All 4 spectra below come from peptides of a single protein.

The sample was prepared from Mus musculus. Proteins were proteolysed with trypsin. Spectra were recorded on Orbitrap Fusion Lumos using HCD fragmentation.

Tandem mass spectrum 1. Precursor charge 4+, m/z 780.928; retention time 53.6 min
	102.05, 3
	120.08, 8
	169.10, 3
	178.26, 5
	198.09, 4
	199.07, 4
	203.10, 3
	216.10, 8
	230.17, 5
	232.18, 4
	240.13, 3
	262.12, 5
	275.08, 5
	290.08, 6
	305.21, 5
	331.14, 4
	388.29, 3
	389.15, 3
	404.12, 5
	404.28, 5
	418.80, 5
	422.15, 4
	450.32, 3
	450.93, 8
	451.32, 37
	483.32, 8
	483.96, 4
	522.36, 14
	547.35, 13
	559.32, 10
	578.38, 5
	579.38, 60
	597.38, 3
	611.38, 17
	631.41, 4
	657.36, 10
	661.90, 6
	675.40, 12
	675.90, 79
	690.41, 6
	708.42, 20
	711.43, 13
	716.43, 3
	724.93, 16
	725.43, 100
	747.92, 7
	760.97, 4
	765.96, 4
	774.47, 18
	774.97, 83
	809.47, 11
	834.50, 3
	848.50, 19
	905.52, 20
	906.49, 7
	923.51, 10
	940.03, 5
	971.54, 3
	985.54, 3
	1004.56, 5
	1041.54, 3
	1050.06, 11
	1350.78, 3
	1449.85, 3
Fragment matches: 725.43 = b7^2 | 774.97 = b8^2 | 675.90 = b6^2 | 579.38 = y3 | 451.32 = y1 | 905.52 = b10^2 | 708.42 = y4 | 848.50 = b9^2 | 611.38 = b5^2 | 522.36 = y2 | 547.35 = b4^2 | 809.47 = y5 | 1050.06 = b12^2 | 923.51 = y6 | 120.08 = imm F | 483.32 = b3^2 | 216.10 = internal NT | 290.08 = internal C(cam)E | 690.41 = y4-H2O | 275.08 = internal NC(cam) | 305.21 = intact tag | 262.12 = internal FN | 404.12 = internal NC(cam)E | 404.28 = b1 | 418.80 = b2^2 | 198.09 = internal NT-H2O | 765.96 = b8-H2O^2 | 422.15 = internal FNC(cam) | 985.54 = b11^2 | 389.15 = internal C(cam)EV | 1041.54 = b12-NH3^2 | 102.05 = imm E | 716.43 = b7-H2O^2 | 1350.78 = b6 | 1449.85 = b7
Candidates:
#1 (tmtpro)-VK(tmtpro)EQQEVVFNC(cam)EVNTEGAK(tmtpro) (99%)

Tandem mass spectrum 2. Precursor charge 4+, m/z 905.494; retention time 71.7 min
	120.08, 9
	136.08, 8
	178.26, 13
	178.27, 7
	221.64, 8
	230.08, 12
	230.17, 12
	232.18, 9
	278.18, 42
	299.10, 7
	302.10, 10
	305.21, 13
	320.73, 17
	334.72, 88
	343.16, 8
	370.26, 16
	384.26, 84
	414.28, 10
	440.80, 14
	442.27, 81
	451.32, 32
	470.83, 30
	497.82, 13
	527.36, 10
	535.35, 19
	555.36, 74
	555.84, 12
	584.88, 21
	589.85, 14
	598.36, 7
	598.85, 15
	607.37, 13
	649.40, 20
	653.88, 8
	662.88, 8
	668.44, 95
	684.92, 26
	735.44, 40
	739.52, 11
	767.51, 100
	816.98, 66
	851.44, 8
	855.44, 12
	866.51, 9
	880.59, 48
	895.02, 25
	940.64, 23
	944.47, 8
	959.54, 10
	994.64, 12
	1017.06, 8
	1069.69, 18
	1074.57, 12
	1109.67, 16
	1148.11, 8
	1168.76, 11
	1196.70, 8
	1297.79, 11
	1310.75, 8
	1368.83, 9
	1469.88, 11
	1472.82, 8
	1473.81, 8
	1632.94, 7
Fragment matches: 767.51 = b4 | 668.44 = b3 | 334.72 = b3^2 | 384.26 = b4^2 | 442.27 = b1 | 555.36 = b2 | 816.98 = y9^2 | 880.59 = b5 | 278.18 = b2^2 | 735.44 = y8^2 | 451.32 = y1 | 470.83 = y3^2 | 684.92 = y7^2 | 895.02 = y11^2 | 940.64 = y3 | 584.88 = y5^2 | 649.40 = y6^2 | 535.35 = y4^2 | 1069.69 = y4 | 1109.67 = b7 | 598.85 = b8^2 | 440.80 = b5^2 | 589.85 = b8-H2O^2 | 305.21 = intact tag | 497.82 = b6^2 | 994.64 = b6 | 1074.57 = y14^2 | 230.08 = internal ND | 739.52 = a4 | 1297.79 = y6 | 1469.88 = y8 | 1168.76 = y5 | 959.54 = y12^2 | 414.28 = a1 | 302.10 = internal DEG | 527.36 = a2 | 866.51 = y10^2 | 1368.83 = y7 | 120.08 = imm F | 653.88 = b9-H2O^2 | 1017.06 = y13^2 | 1148.11 = y15^2 | 343.16 = internal IND | 851.44 = b12^2 | 944.47 = b14^2 | 136.08 = imm Y | 662.88 = b9^2 | 1196.70 = b8 | 221.64 = b1^2 | 1632.94 = y9
Candidates:
#1 (tmtpro)-HILVINDSQFDDEGVYTAEVEGK(tmtpro)K(tmtpro) (99%)

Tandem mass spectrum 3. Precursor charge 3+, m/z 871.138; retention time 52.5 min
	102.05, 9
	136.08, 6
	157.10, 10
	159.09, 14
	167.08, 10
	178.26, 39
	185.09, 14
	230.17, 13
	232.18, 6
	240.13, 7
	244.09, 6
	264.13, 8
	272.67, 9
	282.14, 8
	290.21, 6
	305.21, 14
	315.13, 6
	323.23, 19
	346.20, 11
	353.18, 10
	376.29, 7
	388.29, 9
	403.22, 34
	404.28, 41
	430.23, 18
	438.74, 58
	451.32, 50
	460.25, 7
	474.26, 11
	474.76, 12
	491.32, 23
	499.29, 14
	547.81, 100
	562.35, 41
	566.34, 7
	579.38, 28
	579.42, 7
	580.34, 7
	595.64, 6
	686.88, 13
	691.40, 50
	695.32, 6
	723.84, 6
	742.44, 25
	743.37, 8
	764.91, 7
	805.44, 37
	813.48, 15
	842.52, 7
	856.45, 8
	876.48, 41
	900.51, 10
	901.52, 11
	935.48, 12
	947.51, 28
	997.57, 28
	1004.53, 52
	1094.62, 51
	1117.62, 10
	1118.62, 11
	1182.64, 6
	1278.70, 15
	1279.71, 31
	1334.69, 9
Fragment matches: 547.81 = y7^2 | 1004.53 = b8 | 1094.62 = y7 | 691.40 = b4 | 451.32 = y1 | 404.28 = b1 | 876.48 = b6 | 562.35 = b3 | 805.44 = b5 | 579.38 = y2 | 947.51 = b7 | 997.57 = y6 | 742.44 = y3 | 491.32 = b2 | 813.48 = y4 | 1278.70 = y9 | 185.09 = internal PS | 305.21 = intact tag | 499.29 = y6^2 | 901.52 = y5 13C | 1118.62 = b9 13C | 167.08 = internal PS-H2O | 900.51 = y5 | 157.10 = internal PS-CO | 353.18 = internal PPSA | 1117.62 = b9 | 102.05 = imm E | 282.14 = internal PSP | 264.13 = internal PSP-H2O | 376.29 = a1 | 244.09 = internal EN | 315.13 = internal AEN | 136.08 = imm Y
Candidates:
#1 (tmtpro)-VSAENAAGLSEPSPPSAYQK(tmtpro) (99%)

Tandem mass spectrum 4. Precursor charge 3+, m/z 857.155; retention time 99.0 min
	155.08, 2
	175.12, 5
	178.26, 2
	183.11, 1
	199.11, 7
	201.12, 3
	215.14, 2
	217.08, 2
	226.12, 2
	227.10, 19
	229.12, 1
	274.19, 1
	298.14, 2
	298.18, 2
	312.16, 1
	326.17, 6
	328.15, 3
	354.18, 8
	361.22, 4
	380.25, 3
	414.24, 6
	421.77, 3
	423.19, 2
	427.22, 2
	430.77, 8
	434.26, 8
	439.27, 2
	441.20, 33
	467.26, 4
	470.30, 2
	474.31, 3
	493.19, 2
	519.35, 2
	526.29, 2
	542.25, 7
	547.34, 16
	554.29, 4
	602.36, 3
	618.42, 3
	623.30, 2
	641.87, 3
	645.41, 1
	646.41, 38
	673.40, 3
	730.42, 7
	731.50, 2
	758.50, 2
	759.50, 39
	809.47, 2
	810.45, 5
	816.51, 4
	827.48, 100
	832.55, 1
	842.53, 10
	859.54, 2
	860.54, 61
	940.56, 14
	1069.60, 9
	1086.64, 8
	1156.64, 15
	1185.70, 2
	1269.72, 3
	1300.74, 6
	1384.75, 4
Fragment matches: 827.48 = y8 | 860.54 = b5 | 759.50 = b4 | 646.41 = b3 | 441.20 = internal PEVD | 227.10 = internal PE | 547.34 = b2 | 1156.64 = y11 | 940.56 = y9 | 842.53 = b5-H2O | 1069.60 = y10 | 434.26 = b1 | 1086.64 = b7 | 354.18 = internal PGAQ | 199.11 = internal TP | 730.42 = y7 | 326.17 = internal PEV | 414.24 = y8^2 | 1300.74 = b9 | 175.12 = y1 | 810.45 = y8-NH3 | 467.26 = internal PGAQI | 1384.75 = y13 | 554.29 = internal PEVDL | 361.22 = y3 | 328.15 = internal TPE | 602.36 = y5 | 474.31 = y4 | 618.42 = a3 | 1269.72 = y12 | 673.40 = y6 | 201.12 = internal LS | 217.08 = internal SE | 226.12 = internal PGA | 809.47 = y8-H2O | 155.08 = internal PG | 215.14 = internal IT | 1185.70 = b8 | 427.22 = internal TPEV | 731.50 = a4 | 519.35 = a2 | 183.11 = internal LS-H2O | 832.55 = a5 | 274.19 = y2 | 229.12 = internal EV
Candidates:
#1 (tmtpro)-ELVITPEVDLSEIPGAQISVR (99%)

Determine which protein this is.
Titin (Ttn, A2ASS6).